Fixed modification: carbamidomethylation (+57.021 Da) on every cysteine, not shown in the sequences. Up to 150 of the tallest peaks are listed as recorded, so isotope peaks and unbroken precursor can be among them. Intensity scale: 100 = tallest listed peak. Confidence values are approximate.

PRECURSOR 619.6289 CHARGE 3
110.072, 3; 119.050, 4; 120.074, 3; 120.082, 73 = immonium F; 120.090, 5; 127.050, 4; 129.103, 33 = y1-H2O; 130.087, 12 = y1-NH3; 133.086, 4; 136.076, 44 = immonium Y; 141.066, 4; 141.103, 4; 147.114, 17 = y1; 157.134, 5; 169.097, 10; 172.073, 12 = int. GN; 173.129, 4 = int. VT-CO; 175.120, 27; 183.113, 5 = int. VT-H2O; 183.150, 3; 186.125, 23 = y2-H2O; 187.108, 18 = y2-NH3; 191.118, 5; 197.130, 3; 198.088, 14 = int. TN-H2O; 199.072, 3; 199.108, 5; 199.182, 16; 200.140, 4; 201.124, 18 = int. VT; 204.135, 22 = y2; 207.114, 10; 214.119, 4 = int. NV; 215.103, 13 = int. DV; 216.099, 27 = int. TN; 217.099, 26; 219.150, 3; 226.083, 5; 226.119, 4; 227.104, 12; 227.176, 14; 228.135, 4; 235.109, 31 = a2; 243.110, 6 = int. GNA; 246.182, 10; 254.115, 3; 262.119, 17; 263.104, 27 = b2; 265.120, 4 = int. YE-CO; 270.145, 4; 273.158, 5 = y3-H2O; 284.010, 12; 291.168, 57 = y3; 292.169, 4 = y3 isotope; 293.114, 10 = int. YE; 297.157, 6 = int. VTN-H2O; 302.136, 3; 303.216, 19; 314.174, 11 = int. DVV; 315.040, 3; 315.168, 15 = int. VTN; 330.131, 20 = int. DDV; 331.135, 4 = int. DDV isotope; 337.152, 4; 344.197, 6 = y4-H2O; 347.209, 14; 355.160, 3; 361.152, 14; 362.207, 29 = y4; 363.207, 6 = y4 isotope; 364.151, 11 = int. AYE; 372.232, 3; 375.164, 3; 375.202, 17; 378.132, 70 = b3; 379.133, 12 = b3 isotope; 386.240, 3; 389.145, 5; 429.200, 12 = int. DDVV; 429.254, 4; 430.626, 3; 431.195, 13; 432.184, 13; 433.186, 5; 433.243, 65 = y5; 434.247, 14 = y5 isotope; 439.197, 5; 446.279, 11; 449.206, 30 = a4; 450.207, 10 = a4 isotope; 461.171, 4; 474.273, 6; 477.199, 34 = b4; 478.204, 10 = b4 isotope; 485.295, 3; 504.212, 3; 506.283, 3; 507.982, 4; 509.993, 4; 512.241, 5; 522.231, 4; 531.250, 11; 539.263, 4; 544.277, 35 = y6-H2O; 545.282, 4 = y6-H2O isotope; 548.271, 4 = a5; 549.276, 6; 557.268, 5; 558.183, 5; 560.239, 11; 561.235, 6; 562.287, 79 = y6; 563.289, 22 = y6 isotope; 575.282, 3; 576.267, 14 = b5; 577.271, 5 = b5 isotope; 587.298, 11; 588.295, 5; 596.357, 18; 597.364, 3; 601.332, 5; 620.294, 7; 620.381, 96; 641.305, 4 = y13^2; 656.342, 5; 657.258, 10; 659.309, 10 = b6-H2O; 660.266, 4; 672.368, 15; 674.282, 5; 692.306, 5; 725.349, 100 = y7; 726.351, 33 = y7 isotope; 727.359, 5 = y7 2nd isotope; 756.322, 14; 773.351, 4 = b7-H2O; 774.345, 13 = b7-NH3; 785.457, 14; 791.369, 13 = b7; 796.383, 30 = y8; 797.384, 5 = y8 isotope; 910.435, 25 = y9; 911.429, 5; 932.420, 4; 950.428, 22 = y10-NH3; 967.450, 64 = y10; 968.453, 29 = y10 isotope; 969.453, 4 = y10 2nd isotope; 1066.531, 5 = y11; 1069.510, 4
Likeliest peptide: FDDVVTNVGNAYEAASGK
Probability correct: 99%
Alternative assignments: none
Chemical formula: C80H121N21O30
Theoretical neutral mass: 1855.8588 Da
Organism: Homo sapiens
Neutral mass: 1855.865 Da
Order not shown by the fragments: F1-D2, T6-N7

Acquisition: The material is from Homo sapiens. Protease for the digest: trypsin. These are HCD spectra.